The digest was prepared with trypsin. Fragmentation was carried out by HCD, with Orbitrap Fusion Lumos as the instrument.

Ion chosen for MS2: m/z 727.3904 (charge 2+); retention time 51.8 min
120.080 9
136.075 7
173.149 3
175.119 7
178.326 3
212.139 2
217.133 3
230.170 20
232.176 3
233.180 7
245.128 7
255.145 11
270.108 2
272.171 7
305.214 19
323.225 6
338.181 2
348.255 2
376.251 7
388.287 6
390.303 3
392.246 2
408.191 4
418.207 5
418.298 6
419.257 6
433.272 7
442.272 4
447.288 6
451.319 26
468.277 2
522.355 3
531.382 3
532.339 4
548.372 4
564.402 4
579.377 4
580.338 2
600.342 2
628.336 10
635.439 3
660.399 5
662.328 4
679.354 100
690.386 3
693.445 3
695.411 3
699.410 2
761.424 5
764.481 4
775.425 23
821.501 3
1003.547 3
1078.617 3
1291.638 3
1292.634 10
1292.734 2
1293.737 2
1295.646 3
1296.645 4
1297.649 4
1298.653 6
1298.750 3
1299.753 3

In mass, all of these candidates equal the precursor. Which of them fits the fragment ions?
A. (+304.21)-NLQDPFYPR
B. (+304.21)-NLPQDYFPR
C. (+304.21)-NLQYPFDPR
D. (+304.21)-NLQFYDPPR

Answer: A
b and y ion matches: 7 for A, 4 for B, 5 for C and 5 for D.

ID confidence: confident
Fragment ions: y5 679.35, b4 775.43, whole tag 305.21, y2-NH3 255.15, immonium F 120.08, int(PF) 245.13, y2 272.17, y1 175.12, immonium Y 136.08, b1 419.26, y3-NH3 418.21, b3 660.40, int(PFY) 408.19, y5-NH3 662.33, b2 532.34, int(PF-CO) 217.13